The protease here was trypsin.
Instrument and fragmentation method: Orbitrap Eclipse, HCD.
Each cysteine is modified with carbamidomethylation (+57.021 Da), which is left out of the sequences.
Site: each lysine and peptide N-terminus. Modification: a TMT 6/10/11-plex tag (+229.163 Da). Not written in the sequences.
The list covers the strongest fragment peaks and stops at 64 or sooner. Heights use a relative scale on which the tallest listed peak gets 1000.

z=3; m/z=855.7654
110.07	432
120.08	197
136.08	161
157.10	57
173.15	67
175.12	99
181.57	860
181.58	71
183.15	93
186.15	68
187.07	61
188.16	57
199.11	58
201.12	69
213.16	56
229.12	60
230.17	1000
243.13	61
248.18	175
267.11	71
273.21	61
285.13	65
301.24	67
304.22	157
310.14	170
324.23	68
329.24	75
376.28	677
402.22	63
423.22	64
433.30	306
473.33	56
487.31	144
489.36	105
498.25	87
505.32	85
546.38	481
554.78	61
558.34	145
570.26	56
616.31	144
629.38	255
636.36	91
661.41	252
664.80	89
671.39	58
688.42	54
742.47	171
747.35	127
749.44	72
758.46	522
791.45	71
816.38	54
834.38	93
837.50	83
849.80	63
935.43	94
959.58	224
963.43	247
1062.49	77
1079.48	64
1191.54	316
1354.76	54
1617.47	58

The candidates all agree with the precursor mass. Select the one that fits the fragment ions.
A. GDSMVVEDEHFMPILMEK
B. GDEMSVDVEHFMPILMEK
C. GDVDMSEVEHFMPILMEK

C - GDVDMSEVEHFMPILMEK. The counts of b and y ions that match are 9 for A, 10 for B and 13 for C.

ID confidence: 99%
Labelled peaks: 376.28 [y1], 505.32 [y2], 636.36 [y3], 749.44 [y4], 959.58 [y6], 402.22 [b2], 616.31 [b4], 747.35 [b5], 834.38 [b6], 963.43 [b7], 1062.49 [b8], 1191.54 [b9], 664.80 [b10^2+], 487.31 [y2-H2O], 816.38 [b6-H2O], 935.43 [a7], 324.23 [int PIL], 110.07 [imm(H)], 120.08 [imm(F)], 230.17 [intact tag]